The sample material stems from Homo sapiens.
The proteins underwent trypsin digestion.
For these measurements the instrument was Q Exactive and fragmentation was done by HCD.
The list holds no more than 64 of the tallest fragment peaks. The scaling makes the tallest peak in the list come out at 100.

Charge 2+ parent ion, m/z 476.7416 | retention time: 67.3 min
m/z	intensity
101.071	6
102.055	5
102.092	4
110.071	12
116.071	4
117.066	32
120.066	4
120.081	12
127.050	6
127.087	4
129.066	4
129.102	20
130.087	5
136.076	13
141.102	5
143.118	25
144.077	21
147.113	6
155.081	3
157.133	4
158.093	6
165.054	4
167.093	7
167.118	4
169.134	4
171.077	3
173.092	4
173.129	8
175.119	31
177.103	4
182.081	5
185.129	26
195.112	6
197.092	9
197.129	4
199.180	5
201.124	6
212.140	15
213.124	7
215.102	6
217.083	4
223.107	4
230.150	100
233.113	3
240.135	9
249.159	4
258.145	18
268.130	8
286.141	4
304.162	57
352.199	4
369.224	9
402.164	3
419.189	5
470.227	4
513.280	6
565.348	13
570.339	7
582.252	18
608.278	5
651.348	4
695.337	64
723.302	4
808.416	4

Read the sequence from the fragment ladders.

Since the precursor at m/z 476.7416 has charge 2+, its neutral mass is 951.469 Da.

Beginning at water plus a proton (19.018), read the y ions from the C-terminus:
y1 175.119: +156.101 = R
y2 304.162: +129.043 = E
y3 419.189: +115.027 = D
y4 582.252: +163.063 = Y
y5 695.337: +113.085 = L/I
y6 808.416: +113.079 = L/I
The whole peptide (MH+) lies 144.06 above the last y ion, matching S with the terminal +57.02

The match is (+57.02)-SILYDER (calculated mass 951.466 Da). These steps cannot tell L from I.

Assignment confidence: 85%
Fragment ions:
ion	m/z
a2	230.15
y5	695.34
y2	304.16
a1	117.07
y1	175.12
b2	258.15
y4	582.25
Y immonium	136.08
b2-H2O	240.14
y1-NH3	158.09
E immonium	102.06
y3	419.19
y6	808.42
y3-NH3	402.16